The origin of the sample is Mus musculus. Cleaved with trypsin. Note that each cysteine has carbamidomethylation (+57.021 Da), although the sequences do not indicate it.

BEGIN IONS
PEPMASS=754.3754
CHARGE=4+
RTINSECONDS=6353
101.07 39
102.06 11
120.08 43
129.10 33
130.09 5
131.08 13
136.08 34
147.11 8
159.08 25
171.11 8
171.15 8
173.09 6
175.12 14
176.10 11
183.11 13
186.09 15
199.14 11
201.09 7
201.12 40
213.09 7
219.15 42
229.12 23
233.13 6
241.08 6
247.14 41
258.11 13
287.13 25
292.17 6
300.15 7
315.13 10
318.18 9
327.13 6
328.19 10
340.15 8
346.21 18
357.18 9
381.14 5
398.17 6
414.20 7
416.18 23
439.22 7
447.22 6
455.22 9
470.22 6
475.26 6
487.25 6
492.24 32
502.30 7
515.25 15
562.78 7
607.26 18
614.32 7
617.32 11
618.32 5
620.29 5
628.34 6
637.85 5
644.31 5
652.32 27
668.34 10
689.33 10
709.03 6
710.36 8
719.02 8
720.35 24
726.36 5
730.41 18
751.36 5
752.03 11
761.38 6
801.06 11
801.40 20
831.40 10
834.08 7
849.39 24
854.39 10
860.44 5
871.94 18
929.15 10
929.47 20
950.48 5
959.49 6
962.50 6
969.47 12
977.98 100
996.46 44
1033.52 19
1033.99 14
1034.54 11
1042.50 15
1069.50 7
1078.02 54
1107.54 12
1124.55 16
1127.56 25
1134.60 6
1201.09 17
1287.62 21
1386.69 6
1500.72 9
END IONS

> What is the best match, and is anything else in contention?
1. TGQEVVFVAEPDNKNVYKFELDTSER: 99%

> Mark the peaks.
101.07 is immonium Q, 102.06 is immonium E, 120.08 is immonium F, 131.08 is a2, 136.08 is immonium Y, 159.08 is b2, 171.11 is int(VA), 171.15 is int(VV-CO), 175.12 is y1, 186.09 is int(GQ), 199.14 is int(VV), 213.09 is int(PD), 219.15 is int(VF-CO), 247.14 is int(VF), 258.11 is int(QE), 287.13 is b3, 292.17 is int(YK), 315.13 is int(GQE), 318.18 is int(FVA), 327.13 is int(PDN), 328.19 is int(EVV), 346.21 is int(VVF), 357.18 is int(QEV), 398.17 is b4-H2O, 414.20 is int(GQEV), 416.18 is b4, 447.22 is int(FVAE), 455.22 is int(PDNK), 475.26 is int(EVVF), 487.25 is a5, 492.24 is y4, 515.25 is b5, 562.78 is y9^2+, 607.26 is y5, 614.32 is b6, 644.31 is y10^2+, 652.32 is y16^3+, 668.34 is int(PDNKNV), 719.02 is y18^3+, 720.35 is y6, 752.03 is y19^3+, 761.38 is b7, 801.06 is y20^3+, 801.40 is y20^3+ M+1, 834.08 is y21^3+, 849.39 is y7, 860.44 is b8, 871.94 is y14^2+, 969.47 is y16-NH3^2+, 977.98 is y16^2+, 996.46 is y8, 1033.99 is y17-NH3^2+, 1042.50 is y17^2+, 1069.50 is y18-NH3^2+, 1078.02 is y18^2+, 1107.54 is y9-NH3, 1124.55 is y9, 1127.56 is y19^2+, 1201.09 is y20^2+, 1287.62 is y10, 1386.69 is y11, 1500.72 is y12
Another precursor seems to contribute: EVATRPLTQDLLKHEDCYILDQGGLK (4+, m/z 753.89): 147.11 is y1, 229.12 is b2, 300.15 is b3, 502.30 is y5, 617.32 is y6, 730.41 is y7